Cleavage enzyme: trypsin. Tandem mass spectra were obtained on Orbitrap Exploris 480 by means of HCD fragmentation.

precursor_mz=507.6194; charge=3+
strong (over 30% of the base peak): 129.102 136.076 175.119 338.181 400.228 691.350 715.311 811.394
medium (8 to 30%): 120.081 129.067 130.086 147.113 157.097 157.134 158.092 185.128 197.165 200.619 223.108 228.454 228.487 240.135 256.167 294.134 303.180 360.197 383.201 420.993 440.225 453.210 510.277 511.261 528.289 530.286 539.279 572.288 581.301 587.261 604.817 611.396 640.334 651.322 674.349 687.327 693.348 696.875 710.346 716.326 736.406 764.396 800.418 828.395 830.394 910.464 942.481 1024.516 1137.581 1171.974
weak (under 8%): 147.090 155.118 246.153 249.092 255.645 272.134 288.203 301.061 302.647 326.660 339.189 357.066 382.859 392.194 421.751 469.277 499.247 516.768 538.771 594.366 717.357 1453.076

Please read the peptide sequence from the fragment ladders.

The precursor, m/z 507.6194 with charge state 3+, has neutral mass 1519.836 Da.

y ions in order from the C-terminus, measured from water plus a proton (19.018):
y1 175.119: +156.101 = R
y2 338.181: +163.062 = Y
y3 453.210: +115.029 = D
y4 581.301: +128.091 = K
y5 710.346: +129.045 = E
y6 811.394: +101.048 = T
y7 910.464: +99.070 = V
y8 1024.516: +114.052 = N
y9 1137.581: +113.065 = L/I
Step from the last y ion to MH+: 383.26 = an open gap

From these steps alone: [383.26]LNVTEKDYR. L is written for L/I.

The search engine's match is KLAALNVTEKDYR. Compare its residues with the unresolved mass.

383.26: KLAA, 383.253 by calculation
Its calculated mass is 1519.836 Da, and the precursor gives 1519.836.

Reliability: 0.99
Fragment matches: {"136.076": "immonium Y", "158.092": "y1-NH3", "175.119": "y1", "256.167": "LAA internal", "338.181": "y2", "453.210": "y3", "581.301": "y4", "594.366": "b6-NH3", "604.817": "y10²⁺", "611.396": "b6", "640.334": "y11²⁺", "696.875": "y12²⁺", "710.346": "y5", "811.394": "y6", "910.464": "y7", "1024.516": "y8", "1137.581": "y9"}
Probable co-eluting peptide: DRPAM[Oxidation]QLYQPGAR, charge 3, m/z 506.92; its peaks: b2 272.134, y3 303.180, y4 400.228, b4 440.225, y5 528.289, b5 587.261, y6 691.350